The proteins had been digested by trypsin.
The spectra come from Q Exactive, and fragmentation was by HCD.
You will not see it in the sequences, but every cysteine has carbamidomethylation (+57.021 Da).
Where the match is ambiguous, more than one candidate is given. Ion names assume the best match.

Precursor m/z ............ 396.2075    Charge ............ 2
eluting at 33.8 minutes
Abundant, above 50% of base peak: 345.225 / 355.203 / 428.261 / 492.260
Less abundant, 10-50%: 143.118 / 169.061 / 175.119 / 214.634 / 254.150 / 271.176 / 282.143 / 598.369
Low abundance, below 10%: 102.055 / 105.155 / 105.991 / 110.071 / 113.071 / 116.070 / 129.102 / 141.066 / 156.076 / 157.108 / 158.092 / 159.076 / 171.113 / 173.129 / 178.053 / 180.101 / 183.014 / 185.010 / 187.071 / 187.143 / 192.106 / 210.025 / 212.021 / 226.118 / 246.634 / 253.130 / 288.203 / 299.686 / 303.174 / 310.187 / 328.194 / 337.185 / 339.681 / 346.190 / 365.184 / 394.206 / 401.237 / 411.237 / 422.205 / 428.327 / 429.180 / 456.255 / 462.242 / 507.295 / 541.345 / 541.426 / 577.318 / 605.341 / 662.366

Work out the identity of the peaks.
175.12 -> y1, 288.20 -> y2, 345.23 -> y3, 492.26 -> y4, 246.63 -> y4²⁺, 605.34 -> y5, 303.17 -> y5²⁺, 662.37 -> y6, 187.07 -> b2, 157.11 -> y1-H2O, 158.09 -> y1-NH3, 271.18 -> y2-NH3, 328.19 -> y3-NH3, 428.26 -> y4-CH4SO, 214.63 -> y4-CH4SO²⁺, 541.35 -> y5-CH4SO, 598.37 -> y6-CH4SO, 169.06 -> b2-H2O, 282.14 -> b3-H2O, 429.18 -> b4-H2O, 102.06 -> a1, 159.08 -> a2, 143.12 -> int. GI-CO, 171.11 -> int. GI

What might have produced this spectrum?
{"EGIM(ox)GLR": "very high"}

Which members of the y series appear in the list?
y1, y2, y3, y4, y5 and y6.

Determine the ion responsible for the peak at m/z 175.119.
It is y1 at m/z 175.119: the last residue (R), charge 1+.